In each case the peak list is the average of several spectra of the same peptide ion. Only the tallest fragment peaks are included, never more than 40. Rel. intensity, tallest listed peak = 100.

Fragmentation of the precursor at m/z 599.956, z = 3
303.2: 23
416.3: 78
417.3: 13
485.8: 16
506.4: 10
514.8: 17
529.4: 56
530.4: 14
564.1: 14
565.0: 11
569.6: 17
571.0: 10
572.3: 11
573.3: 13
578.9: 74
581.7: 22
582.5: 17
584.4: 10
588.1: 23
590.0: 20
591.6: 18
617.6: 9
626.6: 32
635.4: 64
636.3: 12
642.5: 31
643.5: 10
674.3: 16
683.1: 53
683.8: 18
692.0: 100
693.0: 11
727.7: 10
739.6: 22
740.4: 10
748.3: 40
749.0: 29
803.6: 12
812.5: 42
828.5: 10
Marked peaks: 303.2 is y2 +QR | 416.3 is y3 +L | 529.4 is y4 +L | 642.5 is y5 +L | 828.5 is y7 +GE | 674.3 is y11 2+ | 578.9 is b10 2+ | 635.4 is b11 2+ +L | 692.0 is b12 2+ +L | 748.3 is b13 2+ +L | 812.5 is b14 2+ +Q | 739.6 is b13-H2O 2+ | 803.6 is b14-H2O 2+ | 485.8 is b8 2+ or y8-H2O 2+ | 417.3 is y3 M+1 | 530.4 is y4 M+1 | 643.5 is y5 M+1
Ranking: {"NSHLNEDC[Carbamidomethyl]GELLLQR": "high"}
PTMs: carbamidomethylation on C8
Backbone bonds with an ion: 7 of 14
Residues whose order the peaks leave open: N1-L4, N5-C8, G9-E10

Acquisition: Organism: Rattus norvegicus. Tandem mass spectra were obtained by CID. Low-resolution MS/MS; allow 0.5 m/z on fragment masses.